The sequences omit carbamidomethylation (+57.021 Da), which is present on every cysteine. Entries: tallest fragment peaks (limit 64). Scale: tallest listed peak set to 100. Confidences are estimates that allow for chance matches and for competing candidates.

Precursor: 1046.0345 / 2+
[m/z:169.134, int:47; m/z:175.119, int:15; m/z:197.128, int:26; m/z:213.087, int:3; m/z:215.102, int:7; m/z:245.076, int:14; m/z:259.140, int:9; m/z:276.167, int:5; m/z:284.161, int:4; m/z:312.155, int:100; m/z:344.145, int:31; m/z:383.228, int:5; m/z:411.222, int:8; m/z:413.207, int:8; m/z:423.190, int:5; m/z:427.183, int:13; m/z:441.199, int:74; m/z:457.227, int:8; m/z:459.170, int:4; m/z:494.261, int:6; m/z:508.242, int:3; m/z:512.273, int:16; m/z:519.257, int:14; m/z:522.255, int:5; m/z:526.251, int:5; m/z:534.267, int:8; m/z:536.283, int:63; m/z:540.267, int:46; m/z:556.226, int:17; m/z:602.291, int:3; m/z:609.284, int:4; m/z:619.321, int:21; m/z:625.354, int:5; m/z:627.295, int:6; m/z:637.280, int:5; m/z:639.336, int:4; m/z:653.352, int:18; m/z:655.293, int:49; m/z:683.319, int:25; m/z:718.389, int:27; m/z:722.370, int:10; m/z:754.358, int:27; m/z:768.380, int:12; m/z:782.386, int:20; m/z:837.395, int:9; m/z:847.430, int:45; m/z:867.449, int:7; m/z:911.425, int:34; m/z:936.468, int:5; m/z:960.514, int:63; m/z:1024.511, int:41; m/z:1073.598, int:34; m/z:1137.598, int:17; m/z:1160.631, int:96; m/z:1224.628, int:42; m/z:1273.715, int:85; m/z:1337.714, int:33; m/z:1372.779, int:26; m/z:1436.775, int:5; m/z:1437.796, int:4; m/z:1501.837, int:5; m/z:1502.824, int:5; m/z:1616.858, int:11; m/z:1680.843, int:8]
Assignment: VDPVDEVLSLLEVM[+15.9949]PYTR (99%)
Mods: oxidation on M14; Monoisotopic mass: 2090.0606 Da; Precursor error: -2.9 ppm; Explained intensity: 91%; Cleavages seen: 15 of 17; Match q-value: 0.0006; Source protein: Nuclear valosin-containing protein-like (LOC118267430, A0A2H1WAY0); Protein positions: 518-535; Order not shown by the fragments: V1-D2, P15-Y16
Peak assignments: 169.134 PV-CO internal, 175.119 y1+, 197.128 PV internal, 213.087 DP internal, 215.102 b2+, 245.076 DE internal, 259.140 y2-NH3+, 276.167 y2+, 284.161 a3+, 312.155 b3+, 344.145 VDE internal, 383.228 a4+, 411.222 b4+, 427.183 DPVD internal, 441.199 PVDE internal, 457.227 DEVL internal, 508.242 b5-H2O+, 519.257 y4-NH3+, 526.251 b5+, 536.283 y4+, 540.267 PVDEV internal, 619.321 y5-CH4SO+, 627.295 a6+, 637.280 b6-H2O+, 653.352 PVDEVL internal, 655.293 b6+, 683.319 y5+, 718.389 y6-CH4SO+, 754.358 b7+, 782.386 y6+, 847.430 y7-CH4SO+, 867.449 b8+, 911.425 y7+, 936.468 b9-H2O+, 960.514 y8-CH4SO+, 1024.511 y8+, 1073.598 y9-CH4SO+, 1137.598 y9+, 1160.631 y10-CH4SO+, 1224.628 y10+, 1273.715 y11-CH4SO+, 1337.714 y11+, 1372.779 y12-CH4SO+, 1436.775 y12+, 1616.858 y14-CH4SO+, 1680.843 y14+

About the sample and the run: The study's record names Spodoptera frugiperda and Trichoplusia ni. Experimental condition: strain: Sf21; material: cells; extract: tryptic peptides, high pH reversed-phase prefractionated; method: MaxQuant Andromeda peak list, HCD FTMS. Proteins were subjected to digestion with trypsin. Multiply charged fragments may be listed at their singly charged m/z, since the data were charge-deconvoluted.